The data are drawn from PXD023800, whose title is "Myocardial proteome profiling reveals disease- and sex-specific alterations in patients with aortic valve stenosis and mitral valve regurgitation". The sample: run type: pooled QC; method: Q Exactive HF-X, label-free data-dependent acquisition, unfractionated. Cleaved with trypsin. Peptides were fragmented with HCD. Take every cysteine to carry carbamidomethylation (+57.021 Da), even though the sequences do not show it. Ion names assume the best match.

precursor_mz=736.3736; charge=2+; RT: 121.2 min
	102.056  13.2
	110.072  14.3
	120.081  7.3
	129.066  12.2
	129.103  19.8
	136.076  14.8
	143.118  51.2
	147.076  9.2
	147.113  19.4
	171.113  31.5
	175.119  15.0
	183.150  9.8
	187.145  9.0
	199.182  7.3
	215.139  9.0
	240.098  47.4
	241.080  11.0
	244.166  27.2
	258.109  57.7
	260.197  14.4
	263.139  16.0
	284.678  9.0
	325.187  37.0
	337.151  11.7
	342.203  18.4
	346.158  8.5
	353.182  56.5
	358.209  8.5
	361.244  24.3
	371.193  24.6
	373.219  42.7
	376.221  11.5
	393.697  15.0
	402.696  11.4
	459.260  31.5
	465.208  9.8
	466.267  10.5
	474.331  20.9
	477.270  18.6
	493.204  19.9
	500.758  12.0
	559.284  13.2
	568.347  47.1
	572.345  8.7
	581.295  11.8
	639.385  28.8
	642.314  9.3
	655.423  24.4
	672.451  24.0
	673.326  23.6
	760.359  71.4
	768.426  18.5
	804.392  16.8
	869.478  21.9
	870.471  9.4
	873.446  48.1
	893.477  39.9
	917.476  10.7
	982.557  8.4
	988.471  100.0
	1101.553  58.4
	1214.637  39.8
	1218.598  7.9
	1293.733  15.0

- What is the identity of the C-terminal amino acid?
  Residue: arginine (R).

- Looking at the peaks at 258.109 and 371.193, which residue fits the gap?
  The two peaks differ by 113.084; this matches leucine or isoleucine (L/I), residue mass 113.084.

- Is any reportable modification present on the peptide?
  No reportable modification.

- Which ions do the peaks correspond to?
  175.119 y1 +R; 373.219 y3 +PT; 559.284 y5 +GE; 673.326 y6 +N; 760.359 y7 +S; 873.446 y8 +L; 988.471 y9 +D; 1101.553 y10 +L; 1214.637 y11 +L; 258.109 b2 +EQ; 371.193 b3 +L; 240.098 b2-H2O; 241.080 b2-NH3; 353.182 b3-H2O; 466.267 b4-H2O; 581.295 b5-H2O; 102.056 a1; 342.203 internal-LLD

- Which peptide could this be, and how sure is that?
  {"EQLLDLSNGEPTR": "99%"}

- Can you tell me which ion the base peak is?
  That's y9 at m/z 988.471, in other words the last 9 residues (DLSNGEPTR), charge 1+.

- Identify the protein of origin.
  Myocardial zonula adherens protein (MYZAP, P0CAP1), residues 53 to 65.